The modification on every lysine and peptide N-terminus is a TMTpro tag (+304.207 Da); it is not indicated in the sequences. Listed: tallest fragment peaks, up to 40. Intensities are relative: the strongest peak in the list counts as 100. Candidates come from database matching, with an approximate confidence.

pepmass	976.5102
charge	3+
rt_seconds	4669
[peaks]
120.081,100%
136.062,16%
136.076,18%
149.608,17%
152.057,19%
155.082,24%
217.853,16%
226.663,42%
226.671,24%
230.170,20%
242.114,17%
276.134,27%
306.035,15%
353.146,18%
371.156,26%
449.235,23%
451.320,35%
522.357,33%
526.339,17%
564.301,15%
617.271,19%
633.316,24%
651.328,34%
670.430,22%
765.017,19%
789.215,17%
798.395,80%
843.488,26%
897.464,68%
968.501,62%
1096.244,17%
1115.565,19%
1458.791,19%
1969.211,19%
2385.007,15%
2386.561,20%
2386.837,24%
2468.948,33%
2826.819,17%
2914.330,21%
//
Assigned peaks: 120.08 [immonium F] | 155.08 [internal-PG] | 242.11 [internal-PGS] | 276.13 [internal-FQ] | 371.16 [internal-PGSE] | 451.32 [y1] | 522.36 [y2] | 633.32 [b4-H2O] | 651.33 [b4] | 798.40 [b5] | 843.49 [y5] | 897.46 [b6] | 968.50 [b7] | 1115.57 [b8]
Top hit: DSGSFVAFQNIPGSELMSSFAK
ID confidence: high
Elemental formula: C119[13C]14H205N27[15N]4O40S; Monoisotopic mass: 2926.5032 Da; Precursor mass error: +1.9 ppm; Bonds covered: 8 of 21; Taxon: Homo sapiens; Measured neutral mass: 2926.509 Da; Order not shown by the fragments: D1-S4, Q9-M17, S18-F20

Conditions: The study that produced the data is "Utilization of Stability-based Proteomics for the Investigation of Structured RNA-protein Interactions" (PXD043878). The sample is from Homo sapiens. Sample details: strain: LNCaP; material: nuclear lysate. The protease used was trypsin. Fragmentation: HCD; instrument: Orbitrap Exploris 480.